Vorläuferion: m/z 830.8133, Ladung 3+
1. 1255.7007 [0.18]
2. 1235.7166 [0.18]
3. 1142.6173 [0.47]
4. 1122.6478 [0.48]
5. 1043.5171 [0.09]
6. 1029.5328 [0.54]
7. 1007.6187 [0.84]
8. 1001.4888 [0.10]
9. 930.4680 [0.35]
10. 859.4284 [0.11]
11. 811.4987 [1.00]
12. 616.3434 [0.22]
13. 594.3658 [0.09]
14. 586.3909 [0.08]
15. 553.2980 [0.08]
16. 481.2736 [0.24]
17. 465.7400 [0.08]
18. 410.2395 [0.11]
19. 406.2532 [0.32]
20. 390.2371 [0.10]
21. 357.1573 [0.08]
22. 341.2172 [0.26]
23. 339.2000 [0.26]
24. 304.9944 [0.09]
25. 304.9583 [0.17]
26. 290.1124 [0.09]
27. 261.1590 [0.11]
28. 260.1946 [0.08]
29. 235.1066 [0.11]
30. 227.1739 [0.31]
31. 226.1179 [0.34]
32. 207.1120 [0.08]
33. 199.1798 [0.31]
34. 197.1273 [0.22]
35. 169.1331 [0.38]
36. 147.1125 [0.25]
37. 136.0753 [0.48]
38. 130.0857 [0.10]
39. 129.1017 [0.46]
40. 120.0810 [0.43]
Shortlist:
1. VKGQVSEMAVLLIDPVPQIAALAK [0.90]
Mods: none | Elemental formula: C113H196N28O32S | Calculated mass: 2489.4291 Da | Precursor mass error: -4.4 ppm | Backbone bonds with an ion: 10 of 23 | Source protein: Condensin complex subunit 1 (Ncapd2, Q8K2Z4) | Position in protein: 1117-1140 | Precursor neutral mass: 2489.418 Da | Order not shown by the fragments: V1-M8, P15-V16, P17-Q18, I19-A23
Ion assignments: {"129.10": "y1-18", "130.09": "y1-17", "147.11": "y1", "169.13": "PV-28 internal", "197.13": "PV internal", "199.18": "LL-28 internal", "226.12": "PQ internal", "227.17": "LL internal", "339.20": "PQI internal", "406.25": "y8^2+", "410.24": "PQIA internal", "465.74": "b9^2+", "481.27": "PQIAA internal", "586.39": "y6", "811.50": "y8", "859.43": "b8", "930.47": "b9", "1007.62": "y10", "1029.53": "b10", "1122.65": "y11", "1142.62": "b11", "1255.70": "b12"}

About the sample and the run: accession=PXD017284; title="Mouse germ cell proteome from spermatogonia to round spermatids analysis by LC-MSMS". Organism: Mus musculus. Recorded for this sample: material: male germ cells; fraction: fraction 5. The proteins had been digested by trypsin. Peptides were fragmented with HCD and the spectra were recorded on Q Exactive HF.